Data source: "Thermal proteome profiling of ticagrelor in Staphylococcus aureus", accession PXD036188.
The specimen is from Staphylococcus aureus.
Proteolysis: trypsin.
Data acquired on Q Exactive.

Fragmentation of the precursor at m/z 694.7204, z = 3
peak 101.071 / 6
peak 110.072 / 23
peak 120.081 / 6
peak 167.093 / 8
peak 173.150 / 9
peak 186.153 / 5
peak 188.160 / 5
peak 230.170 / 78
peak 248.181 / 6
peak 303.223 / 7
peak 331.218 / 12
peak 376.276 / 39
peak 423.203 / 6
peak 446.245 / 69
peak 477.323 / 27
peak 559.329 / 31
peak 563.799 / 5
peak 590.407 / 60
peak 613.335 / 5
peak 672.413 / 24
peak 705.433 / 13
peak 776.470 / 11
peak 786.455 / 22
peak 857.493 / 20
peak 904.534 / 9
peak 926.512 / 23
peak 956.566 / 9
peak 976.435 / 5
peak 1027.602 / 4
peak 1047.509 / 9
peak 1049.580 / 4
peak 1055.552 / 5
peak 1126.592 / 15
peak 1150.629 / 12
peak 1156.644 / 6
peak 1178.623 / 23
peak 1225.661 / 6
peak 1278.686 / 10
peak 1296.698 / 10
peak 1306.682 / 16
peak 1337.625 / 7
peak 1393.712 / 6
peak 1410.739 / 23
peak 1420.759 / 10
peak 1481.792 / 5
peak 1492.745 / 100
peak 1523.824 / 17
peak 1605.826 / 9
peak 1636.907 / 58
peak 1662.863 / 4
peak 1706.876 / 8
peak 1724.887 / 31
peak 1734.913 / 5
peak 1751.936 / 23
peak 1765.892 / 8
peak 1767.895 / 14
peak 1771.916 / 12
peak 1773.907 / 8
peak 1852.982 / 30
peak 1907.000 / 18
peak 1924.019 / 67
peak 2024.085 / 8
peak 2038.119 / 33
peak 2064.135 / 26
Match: [TMT6plex]-TDLINAVAEQADLTK[TMT6plex] + a sodium ion in place of a proton (+21.982 Da) (site open)
Conf.: probable
Fragment matches: 101.071 [Imm-Q], 230.170 [cleaved tag], 303.223 [a1], 331.218 [b1], 376.276 [y1], 446.245 [b2], 477.323 [y2], 559.329 [b3], 563.799 [y8^2], 590.407 [y3], 613.335 [y9^2], 672.413 [b4], 705.433 [y4], 776.470 [y5], 786.455 [b5], 857.493 [b6], 904.534 [y6], 956.566 [b7], 1027.602 [b8], 1055.552 [y7], 1126.592 [y8], 1150.629 [a9], 1178.623 [b9], 1225.661 [y9], 1278.686 [y10-H2O], 1296.698 [y10], 1306.682 [b10], 1393.712 [y11-NH3], 1410.739 [y11], 1492.745 [b12], 1523.824 [y12], 1605.826 [b13], 1636.907 [y13], 1706.876 [b14], 1734.913 [y14-NH3], 1751.936 [y14]